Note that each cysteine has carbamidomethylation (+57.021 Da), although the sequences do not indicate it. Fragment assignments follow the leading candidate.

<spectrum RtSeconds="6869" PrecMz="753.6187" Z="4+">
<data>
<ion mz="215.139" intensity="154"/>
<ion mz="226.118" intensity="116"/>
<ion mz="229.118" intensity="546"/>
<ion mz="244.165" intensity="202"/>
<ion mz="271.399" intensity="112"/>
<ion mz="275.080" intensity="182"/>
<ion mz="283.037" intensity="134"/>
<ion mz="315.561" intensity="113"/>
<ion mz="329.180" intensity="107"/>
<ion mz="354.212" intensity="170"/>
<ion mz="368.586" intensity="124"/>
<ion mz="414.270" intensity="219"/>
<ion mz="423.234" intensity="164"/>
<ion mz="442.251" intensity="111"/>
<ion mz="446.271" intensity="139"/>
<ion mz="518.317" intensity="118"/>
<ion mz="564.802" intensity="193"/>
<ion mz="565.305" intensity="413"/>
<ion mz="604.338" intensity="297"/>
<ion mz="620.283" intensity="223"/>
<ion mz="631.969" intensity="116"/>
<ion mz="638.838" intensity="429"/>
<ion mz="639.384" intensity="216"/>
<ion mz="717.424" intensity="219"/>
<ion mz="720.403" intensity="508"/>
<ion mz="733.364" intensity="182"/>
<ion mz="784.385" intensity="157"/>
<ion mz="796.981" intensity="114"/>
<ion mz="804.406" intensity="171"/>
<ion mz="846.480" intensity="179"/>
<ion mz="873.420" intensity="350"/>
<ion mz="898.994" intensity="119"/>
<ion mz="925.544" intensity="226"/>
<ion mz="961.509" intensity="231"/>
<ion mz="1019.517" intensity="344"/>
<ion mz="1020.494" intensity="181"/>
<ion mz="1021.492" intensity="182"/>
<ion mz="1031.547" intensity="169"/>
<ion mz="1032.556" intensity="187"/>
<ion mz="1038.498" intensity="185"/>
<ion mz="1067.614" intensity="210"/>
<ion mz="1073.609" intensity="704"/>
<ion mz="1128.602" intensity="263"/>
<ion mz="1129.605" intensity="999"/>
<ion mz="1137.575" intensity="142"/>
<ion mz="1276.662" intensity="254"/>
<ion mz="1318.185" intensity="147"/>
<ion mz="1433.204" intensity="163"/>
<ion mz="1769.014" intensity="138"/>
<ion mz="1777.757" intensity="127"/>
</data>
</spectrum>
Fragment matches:
- y3, 423.234
- y6, 720.403
- y9, 1073.609
- y13^2+, 784.385
- b5, 620.283
- b6, 733.364
- b7, 804.406
- b9, 1038.498
- b10, 1137.575
- b8-18, 873.420
- b9-18, 1020.494
- internal GIAS, 329.180
- internal PQK, 354.212
- b9-18 13C, 1021.492
Best hit: YYVHGIASFVSGYGCNYPQKPTVFTR, 90%
Mods: only the fixed ones
Monoisotopic mass: 3010.4436 Da
Matched intensity: 30%
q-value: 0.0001
Source protein: pancreatic elastase (CELA1, A0A671UH98)
Measured neutral mass: 3010.446 Da

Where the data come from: Taxon: Sparus aurata. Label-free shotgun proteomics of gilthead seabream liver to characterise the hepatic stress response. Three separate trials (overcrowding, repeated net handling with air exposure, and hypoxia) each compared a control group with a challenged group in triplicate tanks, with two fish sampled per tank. Sample conditions: material: liver; trial: net handling; time: 45 days. The protease here was trypsin. MS instrument: Q Exactive.